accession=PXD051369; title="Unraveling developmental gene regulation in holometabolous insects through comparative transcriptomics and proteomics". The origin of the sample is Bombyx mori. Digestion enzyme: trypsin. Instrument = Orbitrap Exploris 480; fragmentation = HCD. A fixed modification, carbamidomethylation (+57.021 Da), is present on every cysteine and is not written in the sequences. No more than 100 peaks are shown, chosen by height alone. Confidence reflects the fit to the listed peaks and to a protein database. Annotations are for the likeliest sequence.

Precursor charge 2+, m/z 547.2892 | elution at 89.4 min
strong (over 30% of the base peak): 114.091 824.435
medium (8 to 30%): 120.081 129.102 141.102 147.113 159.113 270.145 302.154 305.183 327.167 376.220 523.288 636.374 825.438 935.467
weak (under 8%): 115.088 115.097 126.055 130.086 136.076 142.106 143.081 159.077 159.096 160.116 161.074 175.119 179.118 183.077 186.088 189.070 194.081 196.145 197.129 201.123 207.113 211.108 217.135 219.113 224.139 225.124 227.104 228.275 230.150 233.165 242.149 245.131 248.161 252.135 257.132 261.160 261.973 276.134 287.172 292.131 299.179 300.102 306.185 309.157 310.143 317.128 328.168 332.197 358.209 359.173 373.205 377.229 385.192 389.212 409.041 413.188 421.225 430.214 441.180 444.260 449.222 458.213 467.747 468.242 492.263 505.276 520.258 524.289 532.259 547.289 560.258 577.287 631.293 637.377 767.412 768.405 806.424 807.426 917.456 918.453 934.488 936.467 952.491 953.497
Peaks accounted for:
- y1, 147.113
- y2, 248.161
- y3, 305.183
- y4, 376.220
- y5, 523.288
- y6, 636.374
- y7, 767.412
- y8, 824.435
- y9, 952.491
- b2, 270.145
- b3, 327.167
- y1-H2O, 129.102
- y1-NH3, 130.086
- y2-H2O, 230.150
- y3-H2O, 287.172
- y4-H2O, 358.209
- y5-H2O, 505.276
- y8-H2O, 806.424
- y9-H2O, 934.488
- y9-NH3, 935.467
- y9-H2O++, 467.747
- b2-H2O, 252.135
- b3-H2O, 309.157
- b3-NH3, 310.143
- b4-NH3, 441.180
- a1, 114.091
- a2, 242.149
- parent++, 547.289
- int GT, 159.077
- int GM-CO, 161.074
- int QG, 186.088
- int GM, 189.070
- int FA, 219.113
- int LF-CO, 233.165
- int ML, 245.131
- int LF, 261.160
- int FAG, 276.134
- int GML, 302.154
- int QGM, 317.128
- int LFA, 332.197
- int QGML, 430.214
- int GMLF, 449.222
- imm(F), 120.081
- y3 13C, 306.185
- b3 13C, 328.168
- y5 13C, 524.289
- y6 13C, 637.377
- y8-H2O 13C, 807.426
- y8 13C, 825.438
- y9-NH3 13C, 936.467
- y9 13C, 953.497
Top hit: [Acetyl]-VQGMLFAGTK (80%)